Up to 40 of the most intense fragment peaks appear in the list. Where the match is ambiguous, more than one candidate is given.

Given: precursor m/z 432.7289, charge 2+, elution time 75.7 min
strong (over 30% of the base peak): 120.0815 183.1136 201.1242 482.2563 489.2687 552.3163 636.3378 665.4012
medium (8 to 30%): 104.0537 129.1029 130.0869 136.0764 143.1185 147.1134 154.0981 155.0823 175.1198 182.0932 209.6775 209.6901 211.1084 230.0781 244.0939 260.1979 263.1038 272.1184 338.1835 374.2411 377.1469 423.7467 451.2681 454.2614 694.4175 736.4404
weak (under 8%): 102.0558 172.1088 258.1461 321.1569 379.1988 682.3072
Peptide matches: {"EVFDNLK": "99%"}
Precursor mass error: +5.0 ppm
Bond coverage: 5 of 6
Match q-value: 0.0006
Precursor neutral mass: 863.443 Da
Interpreted peaks: 102.0558 -> a1, 120.0815 -> imm(F), 129.1029 -> y1-H2O, 130.0869 -> y1-NH3, 147.1134 -> y1, 201.1242 -> a2, 211.1084 -> b2-H2O, 260.1979 -> y2, 374.2411 -> y3, 377.1469 -> internal FDN, 489.2687 -> y4, 636.3378 -> y5
Likely also present: QAITLYR, 2+, precursor 432.75. Ions: 175.1198 -> y1, 338.1835 -> y2, 451.2681 -> y3, 552.3163 -> y4, 665.4012 -> y5, 736.4404 -> y6

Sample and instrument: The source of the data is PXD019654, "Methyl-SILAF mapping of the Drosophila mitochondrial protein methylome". The sample was sourced from Drosophila melanogaster. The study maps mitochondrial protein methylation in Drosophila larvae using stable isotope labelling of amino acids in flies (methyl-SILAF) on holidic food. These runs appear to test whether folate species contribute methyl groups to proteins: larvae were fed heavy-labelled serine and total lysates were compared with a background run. Peptides were produced with trypsin as the protease. The spectra were recorded with HCD fragmentation.